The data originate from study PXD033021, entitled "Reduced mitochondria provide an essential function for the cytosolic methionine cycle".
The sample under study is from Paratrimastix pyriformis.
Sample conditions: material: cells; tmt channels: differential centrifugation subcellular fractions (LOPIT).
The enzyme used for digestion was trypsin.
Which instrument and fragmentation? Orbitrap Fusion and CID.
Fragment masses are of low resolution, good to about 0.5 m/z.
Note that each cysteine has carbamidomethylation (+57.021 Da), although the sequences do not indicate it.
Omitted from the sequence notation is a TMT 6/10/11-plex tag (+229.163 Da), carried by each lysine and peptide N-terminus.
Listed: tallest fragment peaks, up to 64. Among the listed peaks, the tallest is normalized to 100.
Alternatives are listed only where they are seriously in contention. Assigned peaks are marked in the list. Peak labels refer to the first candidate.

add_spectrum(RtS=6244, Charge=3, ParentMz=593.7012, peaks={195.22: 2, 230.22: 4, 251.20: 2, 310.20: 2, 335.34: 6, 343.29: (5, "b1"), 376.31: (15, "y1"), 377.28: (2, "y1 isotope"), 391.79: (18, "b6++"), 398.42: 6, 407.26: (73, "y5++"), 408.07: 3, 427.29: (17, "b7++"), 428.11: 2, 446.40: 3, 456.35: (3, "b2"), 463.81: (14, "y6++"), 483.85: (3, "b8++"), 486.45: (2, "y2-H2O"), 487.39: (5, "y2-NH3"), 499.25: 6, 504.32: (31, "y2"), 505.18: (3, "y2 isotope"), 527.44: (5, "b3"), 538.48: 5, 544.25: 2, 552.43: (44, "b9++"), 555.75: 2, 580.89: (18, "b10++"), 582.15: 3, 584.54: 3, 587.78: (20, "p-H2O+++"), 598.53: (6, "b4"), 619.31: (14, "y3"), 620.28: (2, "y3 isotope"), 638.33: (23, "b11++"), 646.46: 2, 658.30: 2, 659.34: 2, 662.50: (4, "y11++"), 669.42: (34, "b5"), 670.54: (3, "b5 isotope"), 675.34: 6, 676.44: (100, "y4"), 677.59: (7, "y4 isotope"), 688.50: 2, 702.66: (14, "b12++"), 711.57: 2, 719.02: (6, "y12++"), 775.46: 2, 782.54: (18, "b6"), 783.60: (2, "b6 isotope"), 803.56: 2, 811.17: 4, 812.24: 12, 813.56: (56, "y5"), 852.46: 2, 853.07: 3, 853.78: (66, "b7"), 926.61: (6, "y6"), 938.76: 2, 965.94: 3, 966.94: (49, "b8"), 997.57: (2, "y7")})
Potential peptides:
- ILAAALAIHGDQK (99%)
Error: -0.1 ppm; Intensity explained: 87%; Bonds covered: 12 of 12; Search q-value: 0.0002; Protein match: proline--tRNA ligase (PAPYR_8004, A0ABQ8UBN1); Location: 350-362; Residues the ladder does not order: none